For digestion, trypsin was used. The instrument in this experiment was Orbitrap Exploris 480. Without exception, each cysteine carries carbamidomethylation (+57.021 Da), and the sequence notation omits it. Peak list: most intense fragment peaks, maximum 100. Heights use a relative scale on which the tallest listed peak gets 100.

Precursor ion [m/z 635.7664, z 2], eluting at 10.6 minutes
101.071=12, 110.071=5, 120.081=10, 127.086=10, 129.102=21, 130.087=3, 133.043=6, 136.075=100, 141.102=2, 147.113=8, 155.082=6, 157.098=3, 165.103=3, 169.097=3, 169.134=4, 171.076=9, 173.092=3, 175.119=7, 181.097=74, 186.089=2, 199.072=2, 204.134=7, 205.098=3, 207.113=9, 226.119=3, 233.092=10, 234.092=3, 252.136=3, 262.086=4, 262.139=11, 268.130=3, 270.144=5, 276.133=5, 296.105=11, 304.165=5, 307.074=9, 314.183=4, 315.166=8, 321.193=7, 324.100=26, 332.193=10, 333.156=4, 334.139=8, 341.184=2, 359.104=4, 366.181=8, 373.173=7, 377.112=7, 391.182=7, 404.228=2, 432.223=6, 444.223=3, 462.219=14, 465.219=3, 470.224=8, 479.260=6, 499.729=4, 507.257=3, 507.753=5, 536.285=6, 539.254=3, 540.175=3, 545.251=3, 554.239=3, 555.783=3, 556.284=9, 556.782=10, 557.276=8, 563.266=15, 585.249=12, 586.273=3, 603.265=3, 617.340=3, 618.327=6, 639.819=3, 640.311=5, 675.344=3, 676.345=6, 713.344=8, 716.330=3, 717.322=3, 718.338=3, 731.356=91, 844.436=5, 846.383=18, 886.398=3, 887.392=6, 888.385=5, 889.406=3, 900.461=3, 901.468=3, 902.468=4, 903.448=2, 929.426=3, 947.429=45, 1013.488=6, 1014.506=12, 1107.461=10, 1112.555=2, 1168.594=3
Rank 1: YCTDPATAEDK
Certainty: 99%
Modifications: only the fixed ones; Molecular formula: C52H79N13O22S; Theoretical neutral mass: 1269.5183 Da; Precursor error: -0.1 ppm; Intensity explained: 55%; Backbone bonds with an ion: 9 of 10; Observed mass: 1269.518 Da
What each peak is: 147.113 (y1) | 262.139 (y2) | 391.182 (y3) | 462.219 (y4) | 563.266 (y5) | 731.356 (y7) | 366.181 (y7++) | 846.383 (y8) | 947.429 (y9) | 1107.461 (y10) | 554.239 (y10++) | 324.100 (b2) | 540.175 (b4) | 129.102 (y1-H2O) | 130.087 (y1-NH3) | 373.173 (y3-H2O) | 545.251 (y5-H2O) | 713.344 (y7-H2O) | 929.426 (y9-H2O) | 465.219 (y9-H2O++) | 296.105 (a2) | 141.102 (internal PA-CO) | 155.082 (internal AT-H2O) | 169.097 (internal PA) | 173.092 (internal AT) | 234.092 (internal CT-CO) | 252.136 (internal PAT-H2O) | 262.086 (internal CT) | 270.144 (internal PAT) | 341.184 (internal PATA) | 359.104 (internal CTD-H2O) | 377.112 (internal CTD) | 470.224 (internal PATAE) | 585.249 (internal PATAED) | 133.043 (immonium C(cam)) | 136.075 (immonium Y)